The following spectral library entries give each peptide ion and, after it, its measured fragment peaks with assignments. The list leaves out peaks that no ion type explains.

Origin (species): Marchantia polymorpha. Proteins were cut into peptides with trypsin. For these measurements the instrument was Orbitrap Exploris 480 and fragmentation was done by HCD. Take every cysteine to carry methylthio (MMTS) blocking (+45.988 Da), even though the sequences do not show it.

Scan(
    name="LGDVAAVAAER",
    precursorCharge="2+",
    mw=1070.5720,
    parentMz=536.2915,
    mass=[143.118,171.113,175.119,187.108,215.103,242.150,258.145,272.125,286.139,313.188,343.161,357.177,357.212,358.173,375.198,385.209,429.212,446.235,456.245,545.304,616.340,687.377,786.446,901.473,958.494],
    ab=[0.09,0.20,0.23,0.19,0.04,0.11,0.10,0.08,0.72,0.03,0.06,0.10,0.13,0.06,0.10,0.04,0.04,0.25,0.06,0.32,0.65,1.00,0.22,0.15,0.36],
    annotation=["a(2)+","b(2)+","y(1)+","internal DV-CO","internal DV","internal VAA","a(3)+","internal GDV","b(3)+","internal AAVA","internal GDVA","internal DVAA","a(4)+","y(3)-NH3+","y(3)+","b(4)+","y(4)-NH3+","y(4)+","b(5)+","y(5)+","y(6)+","y(7)+","y(8)+","y(9)+","y(10)+"]
)
Assignment confidence: very high, 99%

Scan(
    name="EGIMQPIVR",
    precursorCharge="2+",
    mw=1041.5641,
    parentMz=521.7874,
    mass=[158.092,159.076,169.060,175.119,183.149,187.071,211.144,242.665,257.160,260.106,272.159,274.187,282.144,300.155,387.271,413.184,467.296,484.323,595.355,612.381,726.395,743.421,856.506,913.526],
    ab=[0.02,0.03,0.09,0.22,0.04,0.21,0.05,0.03,0.05,0.12,0.03,0.06,0.10,0.13,0.03,0.04,0.09,1.00,0.13,0.33,0.05,0.60,0.05,0.05],
    annotation=["y(1)-NH3+","a(2)+","b(2)-H2O+","y(1)+","internal PI-CO","b(2)+","internal PI","y(4)++","y(2)-NH3+","internal MQ","a(3)+","y(2)+","b(3)-H2O+","b(3)+","y(3)+","b(4)-H2O+","y(4)-NH3+","y(4)+","y(5)-NH3+","y(5)+","y(6)-NH3+","y(6)+","y(7)+","y(8)+"]
)
Assignment confidence: very high, 99%

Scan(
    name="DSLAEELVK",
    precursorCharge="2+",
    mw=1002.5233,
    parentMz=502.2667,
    mass=[129.102,130.086,147.113,175.071,185.055,203.066,246.181,298.139,314.170,316.150,330.129,354.165,359.264,372.176,443.213,488.307,599.338,617.349,688.386,801.470],
    ab=[0.35,0.17,0.34,0.50,0.08,0.29,0.23,0.21,0.03,0.07,0.31,0.04,0.14,0.10,0.32,0.13,0.05,0.31,1.00,0.25],
    annotation=["y(1)-H2O+","y(1)-NH3+","y(1)+","a(2)+","b(2)-H2O+","b(2)+","y(2)+","b(3)-H2O+","internal LAE","b(3)+","internal AEE","internal EEL-H2O","y(3)+","internal EEL","internal LAEE","y(4)+","y(5)-H2O+","y(5)+","y(6)+","y(7)+"]
)
Assignment confidence: very high, 99%

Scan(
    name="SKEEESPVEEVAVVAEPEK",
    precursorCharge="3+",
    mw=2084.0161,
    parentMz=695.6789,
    mass=[129.102,130.086,147.113,373.208,484.239,502.251,572.753,573.291,575.266,603.260,672.282,672.355,690.292,771.424,842.461,886.414,1015.458,1144.498],
    ab=[0.48,0.35,0.73,0.90,0.20,0.13,0.16,0.40,1.00,0.13,0.13,0.53,0.20,0.50,0.55,0.26,0.29,0.54],
    annotation=["y(1)-H2O+","y(1)-NH3+","y(1)+","y(3)+","y(4)-H2O+","y(4)+","b(10)++","y(5)+","a(5)+","b(5)+","b(6)-H2O+","y(6)+","b(6)+","y(7)+","y(8)+","b(8)+","b(9)+","b(10)+"]
)
Assignment confidence: very high, 99%

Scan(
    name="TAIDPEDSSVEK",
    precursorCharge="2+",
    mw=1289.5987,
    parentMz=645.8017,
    mass=[129.102,130.086,145.097,147.112,157.133,173.092,185.128,199.107,201.123,213.087,227.102,229.118,258.144,276.155,286.175,300.155,342.129,375.223,401.202,429.160,445.708,457.157,462.255,503.221,516.194,549.286,664.313,775.345,793.355,872.397,890.408,987.427,1005.435,1118.518],
    ab=[0.12,0.04,0.63,0.10,0.07,0.74,0.03,0.03,0.73,0.03,0.04,0.58,0.04,0.05,0.07,0.06,0.10,0.05,0.08,0.04,0.41,0.03,0.07,0.05,0.04,0.13,0.14,0.03,0.11,0.06,1.00,0.03,0.42,0.14],
    annotation=["y(1)-H2O+","y(1)-NH3+","a(2)+","y(1)+","internal AI-CO","b(2)+","internal AI","internal PE-CO","internal ID-CO","internal DP","internal PE","internal ID","y(2)-H2O+","y(2)+","b(3)+","internal AID","internal DPE","y(3)+","b(4)+","internal PEDS","y(8)++","internal DPED","y(4)+","y(9)++","internal PEDSS","y(5)+","y(6)+","y(7)-H2O+","y(7)+","y(8)-H2O+","y(8)+","y(9)-H2O+","y(9)+","y(10)+"]
)
Assignment confidence: high, 90%